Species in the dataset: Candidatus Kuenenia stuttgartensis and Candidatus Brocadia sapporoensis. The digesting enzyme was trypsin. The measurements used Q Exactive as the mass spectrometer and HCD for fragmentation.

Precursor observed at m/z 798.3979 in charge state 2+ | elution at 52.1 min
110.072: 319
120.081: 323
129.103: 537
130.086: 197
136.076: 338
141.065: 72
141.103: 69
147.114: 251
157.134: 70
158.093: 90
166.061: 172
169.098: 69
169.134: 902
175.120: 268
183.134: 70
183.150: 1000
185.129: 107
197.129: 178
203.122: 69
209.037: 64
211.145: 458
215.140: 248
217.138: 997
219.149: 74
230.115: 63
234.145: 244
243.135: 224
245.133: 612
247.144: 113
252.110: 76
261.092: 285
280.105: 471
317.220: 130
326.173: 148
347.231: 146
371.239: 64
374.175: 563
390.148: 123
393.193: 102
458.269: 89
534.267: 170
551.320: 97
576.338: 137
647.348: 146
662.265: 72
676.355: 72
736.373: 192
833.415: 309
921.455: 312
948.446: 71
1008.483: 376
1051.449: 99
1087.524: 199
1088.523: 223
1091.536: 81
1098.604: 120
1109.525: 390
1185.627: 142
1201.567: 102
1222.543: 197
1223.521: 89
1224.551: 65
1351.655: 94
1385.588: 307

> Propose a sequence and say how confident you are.
1) LMELTSGQC(cam)TQLSK | near certain, 99%

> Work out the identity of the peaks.
129.103 -> y1-H2O, 130.086 -> y1-NH3, 147.114 -> y1, 217.138 -> a2, 234.145 -> y2, 245.133 -> b2, 347.231 -> y3, 374.175 -> b3, 390.148 -> internal-QC(cam)T, 458.269 -> y4-NH3, 576.338 -> y5, 736.373 -> y6, 921.455 -> y8, 1008.483 -> y9, 1109.525 -> y10, 1351.655 -> y12

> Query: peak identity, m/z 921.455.
m/z 921.455 is due to y8, that is, the last 8 residues (GQCTQLSK), charge 1+.

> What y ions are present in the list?
y1, y2, y3, y5, y6, y8, y9, y10 and y12.

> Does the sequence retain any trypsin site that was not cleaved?
No, none.

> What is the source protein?
Small soluble cyt c (naxL, Q1Q7P4, Kuenenia stuttgartiensis), residues 48 to 61.